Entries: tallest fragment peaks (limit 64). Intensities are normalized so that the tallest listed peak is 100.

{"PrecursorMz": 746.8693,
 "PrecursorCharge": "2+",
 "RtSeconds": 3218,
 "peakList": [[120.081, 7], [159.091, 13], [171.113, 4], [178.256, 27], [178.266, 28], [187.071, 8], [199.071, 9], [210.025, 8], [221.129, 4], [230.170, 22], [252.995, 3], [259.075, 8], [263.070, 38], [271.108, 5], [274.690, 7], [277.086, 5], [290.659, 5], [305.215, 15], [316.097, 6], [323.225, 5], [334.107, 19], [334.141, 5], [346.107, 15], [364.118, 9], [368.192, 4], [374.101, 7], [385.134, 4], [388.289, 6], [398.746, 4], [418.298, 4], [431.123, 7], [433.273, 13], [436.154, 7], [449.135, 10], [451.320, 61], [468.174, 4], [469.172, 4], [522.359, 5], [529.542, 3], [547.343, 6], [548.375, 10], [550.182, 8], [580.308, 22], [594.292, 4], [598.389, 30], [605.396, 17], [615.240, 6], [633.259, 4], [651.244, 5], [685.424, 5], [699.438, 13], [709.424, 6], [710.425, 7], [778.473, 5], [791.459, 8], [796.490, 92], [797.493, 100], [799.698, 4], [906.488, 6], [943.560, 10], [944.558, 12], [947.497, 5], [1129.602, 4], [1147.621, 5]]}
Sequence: GEM[+15.9949]DTFPTFK[+304.2071]
Probability: 0.99
PTMs: oxidation on M3 and a TMTpro tag on K10; Molecular formula: C61[13C]7H102N12[15N]2O21S; Theoretical neutral mass: 1491.7240 Da; Precursor error: +0.0 ppm; Intensity explained: 39%; From protein: ATP synthase peripheral stalk subunit F6, mitochondrial (Atp5pf, P97450); Taxon: Mus musculus; Observed mass: 1491.724 Da; Order not fixed by the main ion series: G1-E2
What each peak is: [(451.32, "y1"), (598.39, "y2"), (699.44, "y3"), (796.49, "y4"), (943.56, "y5"), (187.07, "b2"), (334.11, "b3"), (449.14, "b4"), (550.18, "b5"), (778.47, "y4-H2O"), (316.10, "b3-H2O"), (385.13, "b4-CH4SO"), (431.12, "b4-H2O"), (346.11, "M[+15.9949]DT-H2O internal"), (364.12, "M[+15.9949]DT internal"), (120.08, "F immonium"), (305.22, "intact tag")]

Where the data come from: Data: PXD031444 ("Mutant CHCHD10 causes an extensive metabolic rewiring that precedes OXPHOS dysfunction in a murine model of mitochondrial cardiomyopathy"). The sample derives from Mus musculus. Experimental condition: material: heart. Protease: trypsin. Mass spectrometer Orbitrap Fusion Lumos, fragmentation HCD.